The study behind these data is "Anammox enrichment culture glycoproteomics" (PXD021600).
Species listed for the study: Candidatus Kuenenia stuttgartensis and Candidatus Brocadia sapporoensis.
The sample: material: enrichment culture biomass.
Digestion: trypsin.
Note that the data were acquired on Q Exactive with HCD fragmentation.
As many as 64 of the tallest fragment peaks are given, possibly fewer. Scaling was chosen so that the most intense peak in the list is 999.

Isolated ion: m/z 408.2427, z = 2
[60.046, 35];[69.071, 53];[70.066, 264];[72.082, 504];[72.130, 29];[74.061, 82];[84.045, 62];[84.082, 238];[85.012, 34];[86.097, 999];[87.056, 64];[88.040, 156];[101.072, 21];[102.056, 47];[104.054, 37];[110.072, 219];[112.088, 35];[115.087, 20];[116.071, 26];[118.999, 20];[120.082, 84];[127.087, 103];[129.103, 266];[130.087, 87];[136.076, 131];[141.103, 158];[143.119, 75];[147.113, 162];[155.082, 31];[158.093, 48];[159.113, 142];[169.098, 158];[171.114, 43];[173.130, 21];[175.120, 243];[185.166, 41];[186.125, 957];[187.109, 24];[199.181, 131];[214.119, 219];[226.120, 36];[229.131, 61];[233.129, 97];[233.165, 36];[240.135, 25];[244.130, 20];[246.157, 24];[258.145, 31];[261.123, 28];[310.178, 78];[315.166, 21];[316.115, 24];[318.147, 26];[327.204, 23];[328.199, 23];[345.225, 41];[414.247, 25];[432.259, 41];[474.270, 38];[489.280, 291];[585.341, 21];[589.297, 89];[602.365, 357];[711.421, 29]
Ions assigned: 86.097 = imm(L/I); 186.125 = a2; 72.082 = imm(V); 602.365 = y6; 489.280 = y5; 175.120 = y1; 214.119 = b2; 169.098 = internal SV-H2O; 159.113 = internal SV-CO; 310.178 = b3-NH3; 143.119 = internal IG-CO; 87.056 = a1; 229.131 = y2-NH3; 158.093 = y1-NH3; 171.114 = internal IG; 345.225 = y3; 432.259 = y4; 226.120 = internal GSV-H2O; 60.046 = imm(S); 112.088 = imm(R-NH3); 258.145 = internal IGS; 414.247 = y4-H2O; 240.135 = internal IGS-H2O; 246.157 = y2; 187.109 = internal SV; 327.204 = b3; 328.199 = y3-NH3; 315.166 = internal GSVA; 585.341 = y6-NH3; 244.130 = internal GSV
Hits:
* NVIGSVAR (99%)
Calculated mass: 814.4661 Da | Precursor mass error: +5.8 ppm | Cleavages seen: 6 of 7 | From protein: PTS EIIA type-2 domain-containing protein (ptsN_3, A0A2C9CFF5) | Residues: 77-84 | Protein's organism: Kuenenia stuttgartiensis | Precursor neutral mass: 814.471 Da | Order not fixed by the main ion series: N1-V2